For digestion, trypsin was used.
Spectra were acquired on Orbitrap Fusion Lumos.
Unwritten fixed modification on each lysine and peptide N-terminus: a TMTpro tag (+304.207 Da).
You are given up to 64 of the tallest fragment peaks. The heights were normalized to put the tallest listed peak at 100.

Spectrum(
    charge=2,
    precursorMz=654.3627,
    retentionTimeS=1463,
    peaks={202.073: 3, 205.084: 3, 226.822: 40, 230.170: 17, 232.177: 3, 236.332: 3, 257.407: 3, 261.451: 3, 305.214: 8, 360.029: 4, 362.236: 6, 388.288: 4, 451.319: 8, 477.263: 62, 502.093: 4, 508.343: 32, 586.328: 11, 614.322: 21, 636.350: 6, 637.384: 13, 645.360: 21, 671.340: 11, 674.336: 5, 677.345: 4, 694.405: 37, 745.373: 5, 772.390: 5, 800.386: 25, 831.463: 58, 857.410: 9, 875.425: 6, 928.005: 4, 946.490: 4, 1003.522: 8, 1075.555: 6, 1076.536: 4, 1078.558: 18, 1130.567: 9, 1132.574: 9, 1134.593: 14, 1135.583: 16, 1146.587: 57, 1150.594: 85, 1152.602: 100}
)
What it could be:
1. GDHGEGK [near certain]
Modified residues: only the fixed ones
Mass error: -1.4 ppm
Share of listed intensity explained: 43%
Bond coverage: 6 of 6
Observed mass: 1306.711 Da
Labelled peaks: y1 (451.319) | y2 (508.343) | y3 (637.384) | y4 (694.405) | y5 (831.463) | y6 (946.490) | b1 (362.236) | b2 (477.263) | b3 (614.322) | b4 (671.340) | b5 (800.386) | b6 (857.410) | a3 (586.328) | a5 (772.390) | p-H2O++ (645.360) | whole tag (305.214)